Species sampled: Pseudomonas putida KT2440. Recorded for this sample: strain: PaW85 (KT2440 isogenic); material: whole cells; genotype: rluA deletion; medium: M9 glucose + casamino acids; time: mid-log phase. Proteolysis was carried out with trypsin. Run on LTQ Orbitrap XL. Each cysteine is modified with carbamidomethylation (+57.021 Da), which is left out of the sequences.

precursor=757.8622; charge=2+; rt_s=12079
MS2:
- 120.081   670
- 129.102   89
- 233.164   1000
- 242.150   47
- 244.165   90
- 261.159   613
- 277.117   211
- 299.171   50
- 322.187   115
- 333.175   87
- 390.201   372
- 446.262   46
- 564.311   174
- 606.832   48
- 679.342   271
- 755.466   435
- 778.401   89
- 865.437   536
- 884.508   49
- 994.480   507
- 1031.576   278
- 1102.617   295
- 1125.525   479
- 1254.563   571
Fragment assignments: 322.187 -> y2, 564.311 -> y4, 679.342 -> y5, 778.401 -> y6, 865.437 -> y7, 994.480 -> y8, 1125.525 -> y9, 1254.563 -> y10, 261.159 -> b2, 390.201 -> b3, 233.164 -> a2, 277.117 -> int(FE), 120.081 -> Imm-F
Possible peptides:
* LFEMESVDLEFR: 99%
Modified residues: none | Molecular formula: C68H103N15O22S | Share of listed intensity explained: 79% | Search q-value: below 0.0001 | Protein: ATP-dependent Clp protease ATP-binding subunit ClpX (clpX, Q88KI9) | Organism: Pseudomonas putida | Residues whose order the peaks leave open: L1-F2, L9-E10, F11-R12
Apparently also in the isolation window: LGIQAFEPVLIEGK/2 at m/z 757.43, with 333.175 -> y3, 446.262 -> y4, 755.466 -> y7, 884.508 -> y8, 1031.576 -> y9, 1102.617 -> y10